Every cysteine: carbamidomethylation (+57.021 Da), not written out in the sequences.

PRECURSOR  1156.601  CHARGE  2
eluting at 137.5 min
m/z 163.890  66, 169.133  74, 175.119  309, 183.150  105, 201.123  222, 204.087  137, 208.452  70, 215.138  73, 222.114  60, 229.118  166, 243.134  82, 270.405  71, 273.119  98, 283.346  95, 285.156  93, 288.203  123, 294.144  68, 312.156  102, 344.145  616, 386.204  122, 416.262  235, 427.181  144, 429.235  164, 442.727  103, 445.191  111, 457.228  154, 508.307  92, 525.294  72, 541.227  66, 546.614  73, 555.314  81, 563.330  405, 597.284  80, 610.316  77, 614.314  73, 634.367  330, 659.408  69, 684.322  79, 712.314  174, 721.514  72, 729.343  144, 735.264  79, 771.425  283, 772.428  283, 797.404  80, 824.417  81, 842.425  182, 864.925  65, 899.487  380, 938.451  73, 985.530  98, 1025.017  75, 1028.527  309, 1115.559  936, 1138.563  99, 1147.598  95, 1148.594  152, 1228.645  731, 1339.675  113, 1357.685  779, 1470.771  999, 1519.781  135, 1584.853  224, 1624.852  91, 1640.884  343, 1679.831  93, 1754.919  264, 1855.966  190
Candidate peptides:
  IDDLTNGLLELSEQHAFQLR (firm)
Mods: none
Formula: C101H162N28O34
Intensity explained: 75%
Order taken from the database: I1-D2
Ions assigned: y12 (1470.771) | y9 (1115.559) | y11 (1357.685) | y10 (1228.645) | b3 (344.145) | y4 (563.330) | y7 (899.487) | y14 (1640.884) | y5 (634.367) | y1 (175.119) | y8 (1028.527) | y6 isotope (772.428) | y6 (771.425) | y15 (1754.919) | y3 (416.262) | a2 (201.123) | y16 (1855.966) | b8 (842.425) | b7-NH3 (712.314) | b2 (229.118) | a4 (429.235) | b4 (457.228) | b7 (729.343) | y2 (288.203) | int LTNG (386.204) | y11-H2O (1339.675) | int DDLT (445.191) | int TNG (273.119) | p-H2O++ (1147.598) | int NGL (285.156) | int LE (243.134) | b8-H2O (824.417) | int LT (215.138)

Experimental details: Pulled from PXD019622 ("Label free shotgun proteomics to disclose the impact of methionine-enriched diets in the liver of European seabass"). Source species: Dicentrarchus labrax. Experimental condition: material: liver; time: 85 days of feeding. Cleavage enzyme: trypsin. The instrument used was Q Exactive.